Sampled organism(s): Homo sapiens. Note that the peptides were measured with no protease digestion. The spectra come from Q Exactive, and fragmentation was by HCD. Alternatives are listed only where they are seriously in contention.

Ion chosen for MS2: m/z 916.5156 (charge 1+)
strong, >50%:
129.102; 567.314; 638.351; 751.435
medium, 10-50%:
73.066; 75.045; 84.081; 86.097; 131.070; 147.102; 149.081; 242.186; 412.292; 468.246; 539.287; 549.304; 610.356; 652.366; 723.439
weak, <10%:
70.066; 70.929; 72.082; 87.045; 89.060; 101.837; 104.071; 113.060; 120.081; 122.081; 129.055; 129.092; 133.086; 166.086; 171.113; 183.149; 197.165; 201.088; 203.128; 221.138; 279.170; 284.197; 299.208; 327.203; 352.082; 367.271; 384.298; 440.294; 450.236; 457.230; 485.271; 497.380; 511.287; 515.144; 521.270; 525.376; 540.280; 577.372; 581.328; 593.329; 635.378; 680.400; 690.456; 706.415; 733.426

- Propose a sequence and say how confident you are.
  [Gln->pyro-Glu]-QDIKVAIF - 0.99

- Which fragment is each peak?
  72.082 is imm V, 84.081 is imm K-NH3, 86.097 is imm L/I, 120.081 is imm F, 166.086 is y1, 171.113 is int(VA), 242.186 is int(IK), 279.170 is y2, 284.197 is int(VAI), 299.208 is int(KVA), 412.292 is int(IKVA), 450.236 is b4-H2O, 468.246 is b4, 549.304 is b5-H2O, 567.314 is b5, 577.372 is y5, 610.356 is a6, 638.351 is b6, 690.456 is y6, 723.439 is a7, 733.426 is b7-H2O, 751.435 is b7

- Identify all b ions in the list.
  b4, b5, b6 and b7.

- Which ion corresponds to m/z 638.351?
  The ion observed at m/z 638.351 is b6. It represents the first 6 residues (QDIKVA), charge 1+.

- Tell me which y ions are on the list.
  y1, y2, y5 and y6.